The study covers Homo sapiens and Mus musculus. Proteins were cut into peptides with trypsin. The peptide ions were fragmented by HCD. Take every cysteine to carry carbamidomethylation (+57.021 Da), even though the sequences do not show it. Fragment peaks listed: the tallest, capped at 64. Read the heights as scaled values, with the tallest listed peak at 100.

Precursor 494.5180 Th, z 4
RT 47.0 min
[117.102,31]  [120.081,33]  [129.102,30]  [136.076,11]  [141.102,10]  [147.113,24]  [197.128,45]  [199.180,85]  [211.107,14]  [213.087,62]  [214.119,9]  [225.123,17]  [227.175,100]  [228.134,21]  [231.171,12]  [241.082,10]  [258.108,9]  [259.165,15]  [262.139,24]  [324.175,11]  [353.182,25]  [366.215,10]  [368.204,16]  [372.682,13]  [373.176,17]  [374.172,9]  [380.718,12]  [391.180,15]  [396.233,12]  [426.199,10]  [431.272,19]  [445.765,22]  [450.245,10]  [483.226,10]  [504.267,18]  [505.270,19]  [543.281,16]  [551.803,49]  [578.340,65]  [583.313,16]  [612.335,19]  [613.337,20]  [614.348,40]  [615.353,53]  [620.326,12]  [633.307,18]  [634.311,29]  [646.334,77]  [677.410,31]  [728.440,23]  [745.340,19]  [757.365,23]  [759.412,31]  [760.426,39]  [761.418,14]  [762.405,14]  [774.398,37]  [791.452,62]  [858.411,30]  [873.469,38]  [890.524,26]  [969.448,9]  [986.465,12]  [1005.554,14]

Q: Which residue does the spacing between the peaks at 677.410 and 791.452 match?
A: The gap amounts to 114.042; the matching residue is asparagine (N) at residue mass 114.043.

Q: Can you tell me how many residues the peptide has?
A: The peptide is 16 residues long.

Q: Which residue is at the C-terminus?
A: K = lysine.

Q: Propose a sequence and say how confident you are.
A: VQFRDLNPDVNVFQRK
Certainty: very strong
Competing matches: none

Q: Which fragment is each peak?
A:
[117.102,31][unknown]  [120.081,33][Imm-F]  [129.102,30][y1-H2O]  [136.076,11][unknown]  [141.102,10][unknown]  [147.113,24][y1]  [197.128,45][unknown]  [199.180,85][unknown]  [211.107,14][b2-NH3]  [213.087,62][unknown]  [214.119,9][unknown]  [225.123,17][unknown]  [227.175,100][unknown]  [228.134,21][b2]  [231.171,12][unknown]  [241.082,10][unknown]  [258.108,9][unknown]  [259.165,15][unknown]  [262.139,24][unknown]  [324.175,11][unknown]  [353.182,25][unknown]  [366.215,10][unknown]  [368.204,16][y9+++]  [372.682,13][unknown]  [373.176,17][unknown]  [374.172,9][unknown]  [380.718,12][unknown]  [391.180,15][unknown]  [396.233,12][y6++]  [426.199,10][internal NPDV]  [431.272,19][y3]  [445.765,22][y7++]  [450.245,10][unknown]  [483.226,10][unknown]  [504.267,18][unknown]  [505.270,19][unknown]  [543.281,16][b9++]  [551.803,49][y9++]  [578.340,65][y4]  [583.313,16][y14+++]  [612.335,19][unknown]  [613.337,20][unknown]  [614.348,40][unknown]  [615.353,53][unknown]  [620.326,12][unknown]  [633.307,18][unknown]  [634.311,29][unknown]  [646.334,77][b5]  [677.410,31][y5]  [728.440,23][unknown]  [745.340,19][unknown]  [757.365,23][unknown]  [759.412,31][b6]  [760.426,39][unknown]  [761.418,14][unknown]  [762.405,14][unknown]  [774.398,37][unknown]  [791.452,62][y6]  [858.411,30][unknown]  [873.469,38][b7]  [890.524,26][y7]  [969.448,9][unknown]  [986.465,12][unknown]  [1005.554,14][y8]

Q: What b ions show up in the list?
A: b2, b5, b6, b7 and b9.

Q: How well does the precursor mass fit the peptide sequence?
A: Referenced to the computed m/z of 494.5182, the error is -0.3 ppm.

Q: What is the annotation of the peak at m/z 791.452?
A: The ion y6 accounts for m/z 791.452: the last 6 residues (NVFQRK), charge 1+.

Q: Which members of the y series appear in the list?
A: y1, y3, y4, y5, y6, y7, y8, y9 and y14.